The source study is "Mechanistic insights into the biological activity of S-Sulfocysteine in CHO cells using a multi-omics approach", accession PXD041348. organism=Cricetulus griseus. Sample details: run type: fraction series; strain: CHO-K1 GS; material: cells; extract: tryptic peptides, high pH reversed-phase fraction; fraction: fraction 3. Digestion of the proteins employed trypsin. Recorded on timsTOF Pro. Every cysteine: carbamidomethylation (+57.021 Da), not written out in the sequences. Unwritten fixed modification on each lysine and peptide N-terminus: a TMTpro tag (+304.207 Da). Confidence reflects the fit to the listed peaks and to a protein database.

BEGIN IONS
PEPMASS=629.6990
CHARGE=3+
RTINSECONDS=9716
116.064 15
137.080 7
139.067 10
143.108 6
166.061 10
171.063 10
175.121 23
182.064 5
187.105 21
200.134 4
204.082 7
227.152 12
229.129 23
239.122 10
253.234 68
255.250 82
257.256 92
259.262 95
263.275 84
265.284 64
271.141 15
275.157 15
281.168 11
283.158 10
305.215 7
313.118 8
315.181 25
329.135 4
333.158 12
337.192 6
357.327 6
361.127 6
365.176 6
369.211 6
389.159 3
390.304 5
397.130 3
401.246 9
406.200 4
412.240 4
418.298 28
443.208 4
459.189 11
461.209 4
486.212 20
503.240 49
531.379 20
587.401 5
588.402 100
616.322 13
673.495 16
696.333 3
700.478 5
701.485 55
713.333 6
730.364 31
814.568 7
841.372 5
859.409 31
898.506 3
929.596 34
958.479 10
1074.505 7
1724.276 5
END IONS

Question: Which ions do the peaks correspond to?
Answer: 175.121 y1 +R | 503.240 y4 +PCA | 616.322 y5 +I | 730.364 y6 +N | 859.409 y7 +E | 958.479 y8 +V | 418.298 b1 +L | 531.379 b2 +L | 588.402 b3 +G | 701.485 b4 +I | 814.568 b5 +L | 929.596 b6 +D | 229.129 y2-NH3 | 389.159 y3-NH3 | 486.212 y4-NH3 | 713.333 y6-NH3 | 390.304 a1 | 673.495 a4 | 305.215 tag ion

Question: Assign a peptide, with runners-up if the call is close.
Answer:
1) LLGILDVENIPCAR | good

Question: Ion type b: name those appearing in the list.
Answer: b1, b2, b3, b4, b5 and b6.

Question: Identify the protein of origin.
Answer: Cytochrome c oxidase assembly protein COX20, mitochondrial (LOC113836095, A0A8C2N6Q5), residues 17 to 30; number of other genes with the same peptide: 1.

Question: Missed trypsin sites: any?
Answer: None present.